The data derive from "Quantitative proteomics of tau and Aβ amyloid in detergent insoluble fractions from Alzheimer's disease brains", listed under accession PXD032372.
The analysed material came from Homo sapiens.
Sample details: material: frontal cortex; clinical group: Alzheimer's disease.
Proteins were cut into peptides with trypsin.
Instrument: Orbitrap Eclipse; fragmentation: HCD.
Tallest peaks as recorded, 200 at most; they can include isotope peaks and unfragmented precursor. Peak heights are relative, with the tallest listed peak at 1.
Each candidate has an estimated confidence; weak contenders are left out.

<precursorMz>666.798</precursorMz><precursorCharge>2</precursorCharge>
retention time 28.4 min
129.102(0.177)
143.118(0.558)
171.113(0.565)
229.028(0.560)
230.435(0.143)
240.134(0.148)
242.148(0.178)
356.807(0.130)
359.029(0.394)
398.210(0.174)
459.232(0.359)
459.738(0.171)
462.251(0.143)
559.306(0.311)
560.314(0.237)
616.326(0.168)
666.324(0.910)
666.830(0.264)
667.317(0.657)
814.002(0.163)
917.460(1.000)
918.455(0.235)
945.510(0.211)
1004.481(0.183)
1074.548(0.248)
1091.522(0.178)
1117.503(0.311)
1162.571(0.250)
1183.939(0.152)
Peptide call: SQGGEEEGPLSDK (confidence 90%)
Calculated mass: 1331.5841 Da; Bonds covered: 4 of 12; From protein: Repressor of RNA polymerase III transcription MAF1 homolog (MAF1, Q9H063); Organism: Homo sapiens; Neutral mass: 1331.581 Da
Assigned peaks: 129.102: y1-H2O; 462.251: y4; 559.306: y5; 560.314: y5 13C; 616.326: y6; 1117.503: y11